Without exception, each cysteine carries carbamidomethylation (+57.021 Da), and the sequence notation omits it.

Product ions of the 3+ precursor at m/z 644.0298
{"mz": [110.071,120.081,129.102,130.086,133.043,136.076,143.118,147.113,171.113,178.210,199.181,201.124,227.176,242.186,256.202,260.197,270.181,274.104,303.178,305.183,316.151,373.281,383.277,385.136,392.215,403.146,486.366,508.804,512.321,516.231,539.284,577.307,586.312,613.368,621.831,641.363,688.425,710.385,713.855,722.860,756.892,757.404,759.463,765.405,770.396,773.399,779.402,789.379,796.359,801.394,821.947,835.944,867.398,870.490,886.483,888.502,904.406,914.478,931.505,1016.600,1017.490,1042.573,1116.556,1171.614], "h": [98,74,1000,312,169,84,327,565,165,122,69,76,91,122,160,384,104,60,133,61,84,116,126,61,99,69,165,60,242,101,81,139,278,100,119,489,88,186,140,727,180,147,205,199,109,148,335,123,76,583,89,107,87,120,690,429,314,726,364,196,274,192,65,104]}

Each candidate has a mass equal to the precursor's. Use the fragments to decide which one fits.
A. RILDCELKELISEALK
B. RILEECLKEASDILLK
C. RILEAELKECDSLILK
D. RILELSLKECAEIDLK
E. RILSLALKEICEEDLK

Answer: B

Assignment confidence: high, 99%
Peaks accounted for: 147.113 is y1, 260.197 is y2, 373.281 is y3, 486.366 is y4, 688.425 is y6, 759.463 is y7, 888.502 is y8, 1016.600 is y9, 508.804 is y9++, 383.277 is b3, 512.321 is b4, 641.363 is b5, 801.394 is b6, 914.478 is b7, 1042.573 is b8, 1171.614 is b9, 586.312 is b9++, 621.831 is b10++, 722.860 is b12++, 779.402 is b13++, 835.944 is b14++, 129.102 is y1-H2O, 130.086 is y1-NH3, 242.186 is y2-H2O, 870.490 is y8-H2O, 765.405 is y13-H2O++, 821.947 is y14-H2O++, 577.307 is b9-H2O++, 713.855 is b12-H2O++, 770.396 is b13-H2O++, 613.368 is a5, 773.399 is a6, 886.483 is a7, 199.181 is int(IL-CO), 227.176 is int(IL), 274.104 is int(ASD), 316.151 is int(SDI), 403.146 is int(EASD), 133.043 is Imm-C(cam)